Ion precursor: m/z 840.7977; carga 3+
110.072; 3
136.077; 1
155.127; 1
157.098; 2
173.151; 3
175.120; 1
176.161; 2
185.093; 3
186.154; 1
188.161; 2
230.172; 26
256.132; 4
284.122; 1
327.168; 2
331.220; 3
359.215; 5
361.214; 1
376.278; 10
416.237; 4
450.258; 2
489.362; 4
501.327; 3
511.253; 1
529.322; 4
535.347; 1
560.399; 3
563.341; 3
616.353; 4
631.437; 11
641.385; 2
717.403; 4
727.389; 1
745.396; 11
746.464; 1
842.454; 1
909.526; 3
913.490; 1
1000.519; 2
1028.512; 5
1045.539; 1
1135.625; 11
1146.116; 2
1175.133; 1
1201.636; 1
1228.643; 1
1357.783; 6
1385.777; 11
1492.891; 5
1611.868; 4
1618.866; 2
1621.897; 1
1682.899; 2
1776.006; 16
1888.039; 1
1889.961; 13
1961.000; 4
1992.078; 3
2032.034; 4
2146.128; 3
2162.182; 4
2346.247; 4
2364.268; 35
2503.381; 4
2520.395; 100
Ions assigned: y1 +K[TMT6plex] 376.278; y2 +L 489.362; y3 +A 560.399; y4 +A 631.437; y5 +D 746.464; y6 +Y 909.526; y8 +PE 1135.625; y9 +K[TMT6plex] 1492.891; y12 +PGE 1776.006; y14 +SQ[Deamidated] 1992.078; y16 +GL 2162.182; b1 +[TMT6plex]-E 359.215; b2 +G 416.237; b3 +L 529.322; b4 +S 616.353; b5 +Q[Deamidated] 745.396; b6 +P 842.454; b8 +GE 1028.512; b9 +K[TMT6plex] 1385.777; b11 +PE 1611.868; b13 +YD 1889.961; b14 +A 1961.000; b15 +A 2032.034; b5-H2O 727.389; a1 331.220; a3 501.327; a5 717.403; a8 1000.519; a9 1357.783; precursor 2520.395; internal PGEK[TMT6plex] 641.385; Imm-Y 136.077; tag ion 230.172
ID: [TMT6plex]-EGLSQ[Deamidated]PGEK[TMT6plex]PEYDAALK[TMT6plex], confident
Precursor error: -0.6 ppm; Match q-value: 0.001; Order not fixed by the main ion series: G7-E8, P10-E11

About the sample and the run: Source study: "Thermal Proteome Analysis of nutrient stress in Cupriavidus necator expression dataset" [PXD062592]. The sample material stems from Cupriavidus necator H16. Sample conditions: strain: H16; material: cells. Digestion: trypsin. Analysis was carried out on Q Exactive. Note that fragments of known charge are reported as if singly charged.